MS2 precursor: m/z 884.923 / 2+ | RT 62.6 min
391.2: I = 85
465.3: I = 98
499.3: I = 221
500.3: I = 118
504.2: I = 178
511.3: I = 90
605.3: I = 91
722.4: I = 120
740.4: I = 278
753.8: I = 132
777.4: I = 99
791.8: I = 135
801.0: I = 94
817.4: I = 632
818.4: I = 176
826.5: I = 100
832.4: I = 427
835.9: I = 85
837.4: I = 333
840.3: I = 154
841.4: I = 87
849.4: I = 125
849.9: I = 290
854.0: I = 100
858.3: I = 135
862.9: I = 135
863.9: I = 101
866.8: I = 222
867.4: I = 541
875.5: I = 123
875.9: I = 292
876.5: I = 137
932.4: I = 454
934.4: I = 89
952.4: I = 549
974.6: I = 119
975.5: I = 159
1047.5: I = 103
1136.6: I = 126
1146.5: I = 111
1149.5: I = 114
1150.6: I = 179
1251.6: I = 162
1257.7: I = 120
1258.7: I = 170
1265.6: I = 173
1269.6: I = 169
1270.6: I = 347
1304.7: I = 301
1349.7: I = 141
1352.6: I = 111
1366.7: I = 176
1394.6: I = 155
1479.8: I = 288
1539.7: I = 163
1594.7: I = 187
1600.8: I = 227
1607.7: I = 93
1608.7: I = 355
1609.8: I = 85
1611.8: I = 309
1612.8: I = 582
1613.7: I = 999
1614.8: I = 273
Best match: [+304.2071]-C[+57.0215]GTVDDALEEAER (near certain)
Modifications: a TMTpro tag on the N-terminus and carbamidomethylation on C1 | Formula: C65[13C]7H118N18[15N]2O29S | Source protein: Carrier domain-containing protein (KY5_2298c, A0A291Q723) | Protein's organism: Streptomyces formicae | Neutral mass: 1767.831 Da | Order not shown by the fragments: G2-T3, A7-L8, A11-E12
What each peak is:
465.3: b(1)
504.2: y(4) or b(2)-H2O
605.3: b(3)-H2O
722.4: b(4)
817.4: y(7)
818.4: y(7) isotope
837.4: b(5)
875.9: precursor-H2O++
932.4: y(8)
934.4: b(6)-H2O
952.4: b(6)
1047.5: y(9)
1136.6: b(8)
1146.5: y(10)
1265.6: b(9)
1304.7: y(12)
1366.7: a(10)
1394.6: b(10)
1594.7: b(12)

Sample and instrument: Source organism: Streptomyces formicae. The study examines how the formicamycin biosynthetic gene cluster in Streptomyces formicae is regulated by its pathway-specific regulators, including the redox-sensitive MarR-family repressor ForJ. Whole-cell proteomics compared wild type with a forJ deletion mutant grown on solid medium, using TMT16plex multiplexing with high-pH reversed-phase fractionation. Enzyme: trypsin. Fragmentation by CID; spectra measured on Orbitrap Eclipse. Fragment m/z values are accurate only to about 0.5.